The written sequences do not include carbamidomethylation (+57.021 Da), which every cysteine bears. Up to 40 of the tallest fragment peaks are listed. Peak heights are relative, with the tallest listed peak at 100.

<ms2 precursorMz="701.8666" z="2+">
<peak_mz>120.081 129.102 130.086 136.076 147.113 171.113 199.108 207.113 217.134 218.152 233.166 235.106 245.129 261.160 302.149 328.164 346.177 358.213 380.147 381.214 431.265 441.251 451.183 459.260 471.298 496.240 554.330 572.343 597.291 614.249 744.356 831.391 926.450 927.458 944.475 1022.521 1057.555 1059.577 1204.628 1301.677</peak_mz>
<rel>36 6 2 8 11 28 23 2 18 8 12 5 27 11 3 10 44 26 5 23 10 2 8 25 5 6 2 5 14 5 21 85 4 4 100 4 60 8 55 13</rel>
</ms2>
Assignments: 147.113 [y1 +K], 218.152 [y2 +A], 381.214 [y3 +Y], 496.240 [y4 +D], 597.291 [y5 +T], 744.356 [y6 +F], 831.391 [y7 +S], 944.475 [y8 +L], 1057.555 [y9 +L], 1204.628 [y10 +F], 1301.677 [y11 +P], 199.108 [b2 +TP], 346.177 [b3 +F], 459.260 [b4 +L], 572.343 [b5 +L], 1022.521 [b9], 129.102 [y1-H2O], 130.086 [y1-NH3], 328.164 [b3-H2O], 441.251 [b4-H2O], 554.330 [b5-H2O], 171.113 [a2], 431.265 [a4], 207.113 [internal-SF-CO], 217.134 [internal-PF-CO], 233.166 [internal-FL-CO], 235.106 [internal-SF], 245.129 [internal-PF], 261.160 [internal-FL], 358.213 [internal-PFL], 380.147 [internal-TDY], 451.183 [internal-SFTD], 471.298 [internal-PFLL], 120.081 [F immonium], 136.076 [Y immonium]
Best candidate: TPFLLSFTDYAK [0.99]
Molecular formula: C68H99N13O19
Precursor error: +0.4 ppm
Bond coverage: 11 of 11
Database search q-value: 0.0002
Neutral mass: 1401.719 Da

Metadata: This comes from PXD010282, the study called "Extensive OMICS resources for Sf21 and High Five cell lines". The study covers Spodoptera frugiperda and Trichoplusia ni. Sample conditions: strain: High Five; material: cells; extract: tryptic peptides, high pH reversed-phase prefractionated; method: MaxQuant Andromeda peak list, HCD FTMS. For digestion, trypsin was used. The peak lists were processed by MaxQuant, which moves fragments of known charge to their 1+ m/z.